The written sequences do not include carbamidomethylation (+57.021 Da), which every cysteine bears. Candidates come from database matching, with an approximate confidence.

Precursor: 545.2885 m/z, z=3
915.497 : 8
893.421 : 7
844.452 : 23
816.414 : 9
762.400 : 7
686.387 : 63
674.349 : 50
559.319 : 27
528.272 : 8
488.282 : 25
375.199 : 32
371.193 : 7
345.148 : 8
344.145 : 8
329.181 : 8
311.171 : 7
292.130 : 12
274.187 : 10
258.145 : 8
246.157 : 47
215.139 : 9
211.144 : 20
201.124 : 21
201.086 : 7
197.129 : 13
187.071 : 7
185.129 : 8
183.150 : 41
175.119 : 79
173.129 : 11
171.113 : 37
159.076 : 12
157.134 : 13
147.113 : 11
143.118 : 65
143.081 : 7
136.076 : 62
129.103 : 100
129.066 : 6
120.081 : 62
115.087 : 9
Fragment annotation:
mz,ion
129.066,int AG
136.076,imm(Y)
143.118,a2
157.134,int AL-CO
159.076,int TG
171.113,b2
173.129,int VT-CO
175.119,y1
185.129,int AL
187.071,int DA
201.086,int AE
201.124,int VT
258.145,int VTG
292.130,int YQ
311.171,b4-H2O
329.181,b4
371.193,int DALA
375.199,y3
488.282,y4
559.319,y5
674.349,y6
844.452,y8
915.497,y9
Candidate peptides:
1) AVTGVYQAGLDALAER | 99%
Chemical formula: C71H116N20O24
Precursor mass error: -2.1 ppm
Intensity explained: 55%
Cleavages seen: 9 of 15
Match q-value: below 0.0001
Protein match: SRPBCC family protein (Pden_0024, A1AXZ7)
Taxon: Paracoccus denitrificans
Order not shown by the fragments: A1-V2, T3-G4, V5-Q7, G9-L10, A14-E15

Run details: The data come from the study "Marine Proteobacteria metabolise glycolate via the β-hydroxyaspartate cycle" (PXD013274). Organism: Paracoccus denitrificans PD1222. Recorded for this sample: strain: PD1222; material: cells; time: mid-exponential phase; extract: SDS lysate, tryptic peptides (SP3). Enzyme used for proteolysis: trypsin. Mass spectrometer used: Q Exactive.